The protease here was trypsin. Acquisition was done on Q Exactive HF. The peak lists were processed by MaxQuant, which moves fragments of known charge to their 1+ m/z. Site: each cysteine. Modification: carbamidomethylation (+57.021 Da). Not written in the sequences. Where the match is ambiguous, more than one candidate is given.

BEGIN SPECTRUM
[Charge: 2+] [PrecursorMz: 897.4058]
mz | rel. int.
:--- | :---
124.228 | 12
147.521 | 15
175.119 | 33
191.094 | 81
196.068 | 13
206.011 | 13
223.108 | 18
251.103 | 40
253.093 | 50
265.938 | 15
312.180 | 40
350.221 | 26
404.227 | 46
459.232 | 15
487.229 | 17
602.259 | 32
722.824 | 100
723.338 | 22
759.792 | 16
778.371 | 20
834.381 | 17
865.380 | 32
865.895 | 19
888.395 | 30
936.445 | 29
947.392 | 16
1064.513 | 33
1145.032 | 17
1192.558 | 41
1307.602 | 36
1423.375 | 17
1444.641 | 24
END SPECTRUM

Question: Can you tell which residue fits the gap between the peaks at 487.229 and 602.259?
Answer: That is a gap of 115.030, so it matches aspartate (D) (residue mass 115.027).

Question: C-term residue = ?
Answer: Residue: arginine (R).

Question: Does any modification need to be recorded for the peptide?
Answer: No reportable modification.

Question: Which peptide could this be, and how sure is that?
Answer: SYVHDQQSATGTDTQR (99%)

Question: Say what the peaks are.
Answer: y1 +R (175.119) | y3 +TQ (404.227) | y7 (778.371) | y9 +SA (936.445) | y10 +Q (1064.513) | y11 +Q (1192.558) | y12 +D (1307.602) | y13 +H (1444.641) | y13++ (722.824) | b2 +SY (251.103) | b4 +VH (487.229) | b5 +D (602.259) | a2 (223.108) | p-H2O++ (888.395) | internal HD (253.093)

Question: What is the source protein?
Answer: Taurine catabolism dioxygenase TauD, TfdA family (SRIMR7_10830, A0ABY3YZ54), residues 291 to 306.

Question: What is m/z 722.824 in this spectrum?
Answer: m/z 722.824 is labelled y13++, which refers to the last 13 residues (HDQQSATGTDTQR), charge 2+.